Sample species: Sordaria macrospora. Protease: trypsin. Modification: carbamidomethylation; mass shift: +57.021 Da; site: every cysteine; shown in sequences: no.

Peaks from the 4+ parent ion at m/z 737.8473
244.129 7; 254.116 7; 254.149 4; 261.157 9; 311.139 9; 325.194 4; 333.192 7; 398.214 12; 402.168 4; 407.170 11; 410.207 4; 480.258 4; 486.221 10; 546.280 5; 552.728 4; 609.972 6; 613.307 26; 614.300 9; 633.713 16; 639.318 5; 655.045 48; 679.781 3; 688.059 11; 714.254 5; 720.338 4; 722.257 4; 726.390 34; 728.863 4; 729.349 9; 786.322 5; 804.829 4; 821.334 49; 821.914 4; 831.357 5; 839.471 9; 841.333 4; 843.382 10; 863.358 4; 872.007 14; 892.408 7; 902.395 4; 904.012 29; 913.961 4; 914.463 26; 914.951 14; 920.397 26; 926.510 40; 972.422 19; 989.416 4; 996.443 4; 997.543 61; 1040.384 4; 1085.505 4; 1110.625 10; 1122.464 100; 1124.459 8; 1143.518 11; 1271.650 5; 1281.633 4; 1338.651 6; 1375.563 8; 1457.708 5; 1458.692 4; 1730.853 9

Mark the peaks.
| m/z | ion |
|---|---|
| 1122.46 | b(10) |
| 997.54 | y(9) |
| 821.33 | b(7) |
| 926.51 | y(8) |
| 726.39 | y(6) |
| 613.31 | y(5) |
| 920.40 | b(8) |
| 398.21 | y(3) |
| 407.17 | b(11)^3+ |
| 486.22 | int. PSSVD |
| 1110.63 | y(10) |
| 839.47 | y(7) |
| 261.16 | y(2) |
| 1375.56 | b(13)-H2O |
| 244.13 | y(2)-NH3 |
| 892.41 | a(8) |
| 333.19 | y(9)^3+ |
| 546.28 | b(5) |
| 254.15 | b(3)-H2O |
| 728.86 | y(13)^2+ |
| 902.40 | b(8)-H2O |
| 913.96 | y(17)^2+ |
| 821.91 | y(15)^2+ |
| 989.42 | b(9)-H2O |
| 402.17 | b(7)-H2O^2+ |
| 552.73 | b(10)-H2O^2+ |

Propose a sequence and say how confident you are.
#1 VTAHHCDVSDPSSVDACIASILSQHNK (confident, 99%)

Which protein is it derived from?
D-arabinitol 2-dehydrogenase (SMACR_05025, A0A8S9A5H9), residues 159 to 185.

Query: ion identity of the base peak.
m/z 1122.464 is assigned as b(10), that is, the first 10 residues (VTAHHCDVSD), charge 1+.